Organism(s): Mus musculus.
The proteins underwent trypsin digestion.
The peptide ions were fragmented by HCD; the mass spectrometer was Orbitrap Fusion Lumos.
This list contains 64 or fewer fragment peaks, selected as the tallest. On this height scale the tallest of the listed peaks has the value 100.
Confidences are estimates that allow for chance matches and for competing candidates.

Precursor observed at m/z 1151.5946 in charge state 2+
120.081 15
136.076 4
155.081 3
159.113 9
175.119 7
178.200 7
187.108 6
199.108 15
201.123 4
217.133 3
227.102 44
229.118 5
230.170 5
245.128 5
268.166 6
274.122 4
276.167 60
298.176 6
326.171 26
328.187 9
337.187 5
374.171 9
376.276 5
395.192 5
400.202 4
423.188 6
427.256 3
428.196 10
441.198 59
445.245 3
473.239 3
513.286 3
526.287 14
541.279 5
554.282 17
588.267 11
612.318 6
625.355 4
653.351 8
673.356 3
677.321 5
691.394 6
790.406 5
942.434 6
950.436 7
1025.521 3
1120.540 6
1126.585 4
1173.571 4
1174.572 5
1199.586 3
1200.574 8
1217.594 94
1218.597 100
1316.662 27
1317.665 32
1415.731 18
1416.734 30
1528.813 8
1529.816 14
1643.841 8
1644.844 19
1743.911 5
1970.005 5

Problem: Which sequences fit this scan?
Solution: SVFPEVDIVVPGIC(+57.02)IANTDTR
Estimated probability: 99%

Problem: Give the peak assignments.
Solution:
y1: 175.119
y2: 276.167
y6: 677.321
y7: 790.406
y8: 950.436
y10: 1120.540
y11: 1217.594
y12: 1316.662
y13: 1415.731
y14: 1528.813
y15: 1643.841
b2: 187.108
y3-NH3: 374.171
y11-H2O: 1199.586
y11-NH3: 1200.574
a2: 159.113
int PGI: 268.166
int PEV: 326.171
int VDI: 328.187
int VDIV: 427.256
int PGIC(+57.02): 428.196
int PEVD: 441.198
int VFPE: 473.239
int PGIC(+57.02)I: 541.279
int PEVDI: 554.282
int PGIC(+57.02)IA: 612.318
int PEVDIV: 653.351
imm(F): 120.081
y11+i: 1218.597
y12+i: 1317.665
y13+i: 1416.734
y14+i: 1529.816

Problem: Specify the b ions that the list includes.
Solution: b2.

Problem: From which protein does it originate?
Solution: N-fatty-acyl-amino acid synthase/hydrolase PM20D1 (Pm20d1, Q8C165), residues 419 to 439.

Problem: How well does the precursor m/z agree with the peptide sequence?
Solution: The m/z should be 1151.5910 in theory, so the error is +3.1 ppm.

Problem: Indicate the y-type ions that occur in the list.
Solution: y1, y2, y6, y7, y8, y10, y11, y12, y13, y14 and y15.